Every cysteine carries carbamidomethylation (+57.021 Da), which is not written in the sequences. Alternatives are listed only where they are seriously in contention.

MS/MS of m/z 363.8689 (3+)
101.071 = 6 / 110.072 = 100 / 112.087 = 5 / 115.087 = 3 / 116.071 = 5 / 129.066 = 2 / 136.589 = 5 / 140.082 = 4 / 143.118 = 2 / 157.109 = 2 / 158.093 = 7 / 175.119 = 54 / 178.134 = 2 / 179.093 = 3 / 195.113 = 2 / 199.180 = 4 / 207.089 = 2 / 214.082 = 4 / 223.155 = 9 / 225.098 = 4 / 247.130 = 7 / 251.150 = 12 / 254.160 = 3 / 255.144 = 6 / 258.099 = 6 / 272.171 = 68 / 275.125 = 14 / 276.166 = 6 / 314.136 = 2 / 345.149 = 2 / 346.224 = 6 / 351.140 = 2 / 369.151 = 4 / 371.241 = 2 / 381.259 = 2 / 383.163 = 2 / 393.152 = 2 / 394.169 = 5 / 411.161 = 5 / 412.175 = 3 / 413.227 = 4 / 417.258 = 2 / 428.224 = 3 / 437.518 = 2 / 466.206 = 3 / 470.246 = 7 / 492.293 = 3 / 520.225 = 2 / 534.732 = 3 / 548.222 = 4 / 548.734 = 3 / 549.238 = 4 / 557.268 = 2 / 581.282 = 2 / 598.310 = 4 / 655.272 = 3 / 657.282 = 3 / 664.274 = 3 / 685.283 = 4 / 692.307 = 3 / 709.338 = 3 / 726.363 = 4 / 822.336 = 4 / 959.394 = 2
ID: HLIQQGHTR [almost certain, 99%]
Modified residues: none
Theoretical neutral mass: 1088.5839 Da
Matched intensity: 51%
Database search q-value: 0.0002
Neutral mass: 1088.585 Da
Order taken from the database: H1-L2
Ions assigned: {"y1": 175.119, "y2": 276.166, "y3": 413.227, "y4": 470.246, "y5": 598.310, "y6": 726.363, "b2": 251.150, "b4": 492.293, "y1-H2O": 157.109, "y1-NH3": 158.093, "y5-NH3": 581.282, "y6-NH3": 709.338, "b3-H2O": 346.224, "a2": 223.155, "imm. Q": 101.071, "imm. H": 110.072, "imm. R-NH3": 112.087}

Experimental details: The peptides come from proteins digested with trypsin. MS/MS on Q Exactive HF, fragmentation by HCD.